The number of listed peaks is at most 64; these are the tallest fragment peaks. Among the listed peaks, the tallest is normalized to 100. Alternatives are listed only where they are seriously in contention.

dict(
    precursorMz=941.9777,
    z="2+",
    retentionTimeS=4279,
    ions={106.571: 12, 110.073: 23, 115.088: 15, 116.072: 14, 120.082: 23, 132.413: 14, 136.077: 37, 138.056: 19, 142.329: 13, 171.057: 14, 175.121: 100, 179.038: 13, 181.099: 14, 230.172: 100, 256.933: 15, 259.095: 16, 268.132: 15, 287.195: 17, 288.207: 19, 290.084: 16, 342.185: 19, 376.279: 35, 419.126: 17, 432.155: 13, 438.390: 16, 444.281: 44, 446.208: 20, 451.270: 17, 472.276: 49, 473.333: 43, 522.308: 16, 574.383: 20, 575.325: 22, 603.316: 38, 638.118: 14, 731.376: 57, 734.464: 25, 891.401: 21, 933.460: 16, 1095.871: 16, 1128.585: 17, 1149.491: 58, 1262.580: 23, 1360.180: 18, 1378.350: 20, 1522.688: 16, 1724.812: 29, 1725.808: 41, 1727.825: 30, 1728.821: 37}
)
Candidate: [TMT6plex]-GGQMQC[Carbamidomethyl]EELVAYLR
Conf.: 0.99
Chemical formula: C77[13C]4H132N21[15N]O25S2 | Monoisotopic mass: 1881.9280 Da | Explained intensity: 54% | Cleavages seen: 11 of 13 | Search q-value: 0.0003 | Source protein: Integrin alpha-V (Itgav, P43406) | Position in protein: 560-573 | Precursor neutral mass: 1881.941 Da | Stretches of unproven order: G2-Q3
Explained peaks:
175.12 y1
288.21 y2
451.27 y3
522.31 y4
734.46 y6
287.20 b1
472.28 b3
603.32 b4
731.38 b5
891.40 b6
1149.49 b8
1262.58 b9
444.28 a3
575.33 a4
933.46 p-NH3^2
259.10 internal EE
290.08 internal C[Carbamidomethyl]E
419.13 internal C[Carbamidomethyl]EE
136.08 imm(Y)
230.17 tag ion

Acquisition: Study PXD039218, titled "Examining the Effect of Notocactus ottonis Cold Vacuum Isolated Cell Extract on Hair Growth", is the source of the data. Recorded for this sample: organism: Mus musculus; material: skin; treatment: vehicle (propylene glycol, ethanol, water); time: 1 week; fraction: 4. The peptides come from proteins digested with trypsin. Spectra were recorded on Q Exactive using HCD fragmentation.